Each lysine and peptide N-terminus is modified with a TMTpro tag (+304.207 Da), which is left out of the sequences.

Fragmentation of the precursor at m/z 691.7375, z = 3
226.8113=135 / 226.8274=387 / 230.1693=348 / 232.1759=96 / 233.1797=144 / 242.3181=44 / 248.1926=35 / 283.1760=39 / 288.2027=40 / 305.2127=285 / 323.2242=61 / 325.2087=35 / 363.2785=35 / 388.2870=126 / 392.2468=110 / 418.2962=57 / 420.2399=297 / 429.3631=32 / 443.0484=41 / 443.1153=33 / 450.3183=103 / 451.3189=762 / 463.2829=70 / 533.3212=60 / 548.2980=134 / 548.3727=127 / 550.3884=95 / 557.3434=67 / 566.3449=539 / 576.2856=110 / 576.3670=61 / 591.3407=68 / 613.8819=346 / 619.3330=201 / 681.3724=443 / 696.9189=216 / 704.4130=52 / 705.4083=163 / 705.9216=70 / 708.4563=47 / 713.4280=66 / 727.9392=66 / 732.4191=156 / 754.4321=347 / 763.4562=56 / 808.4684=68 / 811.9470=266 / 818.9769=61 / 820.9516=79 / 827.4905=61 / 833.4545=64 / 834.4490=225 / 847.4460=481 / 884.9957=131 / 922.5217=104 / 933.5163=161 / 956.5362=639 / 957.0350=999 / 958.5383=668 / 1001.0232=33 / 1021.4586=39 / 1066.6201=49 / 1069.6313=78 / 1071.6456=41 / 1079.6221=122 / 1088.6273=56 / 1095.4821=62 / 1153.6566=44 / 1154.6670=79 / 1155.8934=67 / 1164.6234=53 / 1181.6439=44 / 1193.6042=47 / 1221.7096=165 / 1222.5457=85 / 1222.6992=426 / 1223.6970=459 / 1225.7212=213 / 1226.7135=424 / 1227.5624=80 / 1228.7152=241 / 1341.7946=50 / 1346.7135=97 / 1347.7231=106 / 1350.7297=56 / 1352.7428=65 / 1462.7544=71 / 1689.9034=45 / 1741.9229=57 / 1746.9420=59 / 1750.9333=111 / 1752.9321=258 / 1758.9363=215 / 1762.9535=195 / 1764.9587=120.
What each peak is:
y1 451.3189
y2 566.3449
b5 847.4460
y3 681.3724
b8^2 754.4321
y5^2 613.8819
b1 420.2399
cleaved tag 305.2127
b9^2 811.9470
b7^2 696.9189
b3 619.3330
b4 732.4191
b2 548.2980
a1 392.2468
a3 591.3407
y4^2 557.3434
y7^2 727.9392
y9-NH3^2 818.9769
y9^2 827.4905
y8^2 763.4562
y6 1341.7946
Match: DQAIDLKN(deam)DK, probability 99%
PTMs: deamidation on N8
Chemical formula: C72[13C]21H156N16[15N]6O29
Mass error: -1.4 ppm
Bonds covered: 9 of 9
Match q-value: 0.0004
Measured neutral mass: 2072.191 Da
Stretches of unproven order: none

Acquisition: Proteins were proteolysed with trypsin. The peptides were measured on Orbitrap Fusion Lumos.